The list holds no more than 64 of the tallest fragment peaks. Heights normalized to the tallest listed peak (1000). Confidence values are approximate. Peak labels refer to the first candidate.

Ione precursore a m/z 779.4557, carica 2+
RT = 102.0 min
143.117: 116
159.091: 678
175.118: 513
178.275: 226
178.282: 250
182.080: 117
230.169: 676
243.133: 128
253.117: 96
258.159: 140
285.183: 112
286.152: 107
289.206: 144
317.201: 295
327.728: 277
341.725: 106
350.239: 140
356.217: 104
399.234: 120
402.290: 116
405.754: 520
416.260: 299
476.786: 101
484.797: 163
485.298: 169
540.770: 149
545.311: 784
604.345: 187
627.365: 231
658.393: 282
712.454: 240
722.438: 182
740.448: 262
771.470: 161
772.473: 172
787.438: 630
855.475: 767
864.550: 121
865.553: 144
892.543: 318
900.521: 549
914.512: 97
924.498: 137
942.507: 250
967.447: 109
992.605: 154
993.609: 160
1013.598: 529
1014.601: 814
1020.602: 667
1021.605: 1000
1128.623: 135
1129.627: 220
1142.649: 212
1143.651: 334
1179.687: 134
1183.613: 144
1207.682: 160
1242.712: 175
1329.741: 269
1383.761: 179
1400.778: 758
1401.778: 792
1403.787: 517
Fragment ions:
mz,ion
175.118,y1
230.169,whole tag
286.152,y2-17
289.206,a1
317.201,b1
356.217,int. IEL
399.234,y3-17
402.290,a2
416.260,y3
545.311,b3
658.393,b4
771.470,y6
787.438,b5
900.521,b6
1013.598,b7
1128.623,y9
1142.649,b8
Call: [TMT6plex]-SLDIELLELQR (prob. 99%)
Mods: a TMT 6/10/11-plex tag on the N-terminus; Calculated monoisotopic mass: 1556.8977 Da; Matched intensity: 30%; Backbone bonds with an ion: 9 of 10; Measured neutral mass: 1556.897 Da; Peptide ends: one end was not made by the enzyme; Stretches of unproven order: L9-Q10

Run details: The study covers Canis lupus familiaris and Angiostrongylus vasorum. Sample conditions: material: serum; health: healthy; tmt channels: Angiostrongylus vasorum ESP-treated and PBS control, 5 dogs each; extract: post-polymer N-terminal peptides (TAILS). The protease used was trypsin. Fragmentation: HCD; instrument: Orbitrap Fusion Lumos.